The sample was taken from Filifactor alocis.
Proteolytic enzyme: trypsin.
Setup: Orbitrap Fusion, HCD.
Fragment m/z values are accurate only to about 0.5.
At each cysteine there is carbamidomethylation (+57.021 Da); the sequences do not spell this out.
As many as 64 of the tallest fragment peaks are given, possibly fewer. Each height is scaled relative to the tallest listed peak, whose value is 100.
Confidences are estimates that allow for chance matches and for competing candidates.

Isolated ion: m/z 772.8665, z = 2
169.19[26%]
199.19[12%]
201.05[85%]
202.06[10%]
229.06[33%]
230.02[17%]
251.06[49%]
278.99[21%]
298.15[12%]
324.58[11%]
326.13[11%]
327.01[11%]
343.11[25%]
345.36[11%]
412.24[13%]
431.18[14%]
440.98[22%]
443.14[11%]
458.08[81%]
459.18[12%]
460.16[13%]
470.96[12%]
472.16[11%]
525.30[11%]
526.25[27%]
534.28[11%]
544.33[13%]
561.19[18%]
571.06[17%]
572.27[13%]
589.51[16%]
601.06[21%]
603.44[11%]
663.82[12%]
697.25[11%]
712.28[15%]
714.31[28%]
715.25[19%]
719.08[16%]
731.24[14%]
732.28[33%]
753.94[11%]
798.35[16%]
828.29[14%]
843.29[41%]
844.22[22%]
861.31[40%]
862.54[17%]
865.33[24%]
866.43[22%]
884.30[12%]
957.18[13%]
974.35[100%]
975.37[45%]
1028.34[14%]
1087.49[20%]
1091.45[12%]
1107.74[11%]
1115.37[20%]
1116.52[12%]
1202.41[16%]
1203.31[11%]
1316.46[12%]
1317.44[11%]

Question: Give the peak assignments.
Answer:
m/z 974.35: y8
m/z 201.05: a2
m/z 458.08: b4
m/z 975.37: y8 isotope
m/z 861.31: y7
m/z 229.06: b2
m/z 732.28: y6
m/z 714.31: y6-H2O
m/z 343.11: b3
m/z 1087.49: y9
m/z 561.19: y4
m/z 1202.41: y10
m/z 431.18: y7++
m/z 544.33: y9++
m/z 459.18: b4 isotope
m/z 1316.46: y11
m/z 1203.31: y10 isotope
m/z 1317.44: y11 isotope
m/z 326.13: b3-NH3

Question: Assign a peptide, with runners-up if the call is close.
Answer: DLNDILEGNHYEL
Est. probability: 99%

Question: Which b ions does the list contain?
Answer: b2, b3 and b4.

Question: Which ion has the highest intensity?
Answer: m/z 974.35, ion y8, the last 8 residues (LEGNHYEL), charge 1+.

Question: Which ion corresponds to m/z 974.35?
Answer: The ion observed at m/z 974.35 is y8. It represents the last 8 residues (LEGNHYEL), charge 1+.